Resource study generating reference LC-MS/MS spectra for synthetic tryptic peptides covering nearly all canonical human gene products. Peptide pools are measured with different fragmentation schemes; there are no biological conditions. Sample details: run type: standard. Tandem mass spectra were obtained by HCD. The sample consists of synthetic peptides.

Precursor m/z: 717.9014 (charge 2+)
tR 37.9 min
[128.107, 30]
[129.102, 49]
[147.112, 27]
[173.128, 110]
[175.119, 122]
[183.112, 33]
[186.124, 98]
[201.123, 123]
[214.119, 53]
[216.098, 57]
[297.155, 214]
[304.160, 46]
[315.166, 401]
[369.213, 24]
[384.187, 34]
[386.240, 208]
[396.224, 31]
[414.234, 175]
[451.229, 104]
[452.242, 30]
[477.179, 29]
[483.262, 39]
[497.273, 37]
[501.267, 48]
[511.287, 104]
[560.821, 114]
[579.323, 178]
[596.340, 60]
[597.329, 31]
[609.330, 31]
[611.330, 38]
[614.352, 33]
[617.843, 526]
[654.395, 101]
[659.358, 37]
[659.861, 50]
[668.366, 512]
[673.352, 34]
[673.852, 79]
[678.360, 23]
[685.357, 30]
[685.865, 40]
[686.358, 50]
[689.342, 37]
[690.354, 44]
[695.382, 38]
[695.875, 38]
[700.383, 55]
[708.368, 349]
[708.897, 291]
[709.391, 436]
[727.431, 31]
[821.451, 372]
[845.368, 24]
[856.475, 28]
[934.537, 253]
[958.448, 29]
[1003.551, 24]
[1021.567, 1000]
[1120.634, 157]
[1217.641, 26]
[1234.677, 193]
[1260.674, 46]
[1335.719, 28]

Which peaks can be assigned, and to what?
y8 at 1021.567; y10^2 at 617.843; y11^2 at 668.366; parent-NH3^2 at 709.391; b3 at 315.166; y6 at 821.451; y5 at 708.368; parent-H2O^2 at 708.897; y7 at 934.537; b3-H2O at 297.155; a4 at 386.240; y10 at 1234.677; y4 at 579.323; b4 at 414.234; y9 at 1120.634; b2 at 201.123; y1 at 175.119; y9^2 at 560.821; a2 at 173.128; y8^2 at 511.287; y3 at 451.229; NV-CO internal at 186.124; b6-H2O at 596.340; TN internal at 216.098; NV internal at 214.119; y11-H2O^2 iso1 at 659.861; b5 at 501.267; y2 at 304.160; b11 at 1260.674; y5-H2O at 690.354; y11-H2O^2 at 659.358; b6 at 614.352; b2-H2O at 183.112; b6-NH3 at 597.329; y10-NH3^2 at 609.330; b4-H2O at 396.224; b7 at 727.431; y11 at 1335.719; b8 at 856.475; y10-NH3 at 1217.641; y8-H2O at 1003.551

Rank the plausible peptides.
VTNVSLLEKFER 99%

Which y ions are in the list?
y1, y2, y3, y4, y5, y6, y7, y8, y9, y10 and y11.

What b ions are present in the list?
b2, b3, b4, b5, b6, b7, b8 and b11.

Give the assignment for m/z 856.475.
m/z 856.475 is b8: the first 8 residues (VTNVSLLE), charge 1+.